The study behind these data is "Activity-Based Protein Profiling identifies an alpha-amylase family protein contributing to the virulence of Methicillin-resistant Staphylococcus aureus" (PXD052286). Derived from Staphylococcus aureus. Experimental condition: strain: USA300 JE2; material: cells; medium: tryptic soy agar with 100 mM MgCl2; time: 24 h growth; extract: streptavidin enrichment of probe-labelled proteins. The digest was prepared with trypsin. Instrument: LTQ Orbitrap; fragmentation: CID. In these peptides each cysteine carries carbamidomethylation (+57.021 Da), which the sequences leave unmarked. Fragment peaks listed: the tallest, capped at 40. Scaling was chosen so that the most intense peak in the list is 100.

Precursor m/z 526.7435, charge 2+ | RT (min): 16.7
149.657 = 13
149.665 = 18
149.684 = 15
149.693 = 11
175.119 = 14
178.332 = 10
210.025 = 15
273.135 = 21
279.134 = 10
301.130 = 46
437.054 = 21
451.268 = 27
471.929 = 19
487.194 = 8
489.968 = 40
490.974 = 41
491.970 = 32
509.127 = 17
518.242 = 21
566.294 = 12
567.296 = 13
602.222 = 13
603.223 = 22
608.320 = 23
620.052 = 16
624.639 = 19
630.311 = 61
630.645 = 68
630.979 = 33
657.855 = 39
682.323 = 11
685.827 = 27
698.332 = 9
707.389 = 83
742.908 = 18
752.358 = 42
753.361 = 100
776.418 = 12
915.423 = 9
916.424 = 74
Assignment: HYADDYLR
Certainty: 0.99
Other possibilities: none close
Modifications: none
Monoisotopic mass: 1051.4723 Da
Error: +0.1 ppm
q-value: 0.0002
Observed mass: 1051.472 Da
Fragment matches: y1 175.119, a2 273.135, b2 301.130, y3 451.268, b4 487.194, y4 566.294, b5 602.222, y6 752.358, y7 915.423